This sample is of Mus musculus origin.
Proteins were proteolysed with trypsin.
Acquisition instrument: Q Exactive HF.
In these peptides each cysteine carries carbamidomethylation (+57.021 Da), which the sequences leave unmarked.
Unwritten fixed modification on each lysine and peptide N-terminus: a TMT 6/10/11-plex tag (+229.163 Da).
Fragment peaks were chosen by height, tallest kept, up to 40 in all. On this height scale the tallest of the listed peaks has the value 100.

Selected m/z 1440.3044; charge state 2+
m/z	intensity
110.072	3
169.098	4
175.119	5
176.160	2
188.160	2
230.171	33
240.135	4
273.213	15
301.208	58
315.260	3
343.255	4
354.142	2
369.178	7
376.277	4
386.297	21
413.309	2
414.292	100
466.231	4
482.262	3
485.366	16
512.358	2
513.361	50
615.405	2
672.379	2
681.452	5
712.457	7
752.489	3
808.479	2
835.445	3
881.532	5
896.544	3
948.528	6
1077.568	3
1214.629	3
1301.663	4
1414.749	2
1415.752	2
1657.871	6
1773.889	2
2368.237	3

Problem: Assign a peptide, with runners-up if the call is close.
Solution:
#1 ALVPAAELLDSGVISHELYQQLQR - 99%

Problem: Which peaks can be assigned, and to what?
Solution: 175.119 y1; 672.379 y5; 835.445 y6; 948.528 y7; 1077.568 y8; 1214.629 y9; 1301.663 y10; 1414.749 y11; 1657.871 y14; 301.208 b1; 414.292 b2; 513.361 b3; 681.452 b5; 752.489 b6; 881.532 b7; 273.213 a1; 386.297 a2; 485.366 a3; 169.098 int(PA); 240.135 int(PAA); 354.142 int(SHE); 369.178 int(PAAE); 482.262 int(PAAEL); 110.072 immonium H; 230.171 tag ion; 1415.752 y11 iso1

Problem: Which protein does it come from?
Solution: Plectin (Plec, Q9QXS1), residues 3123 to 3146.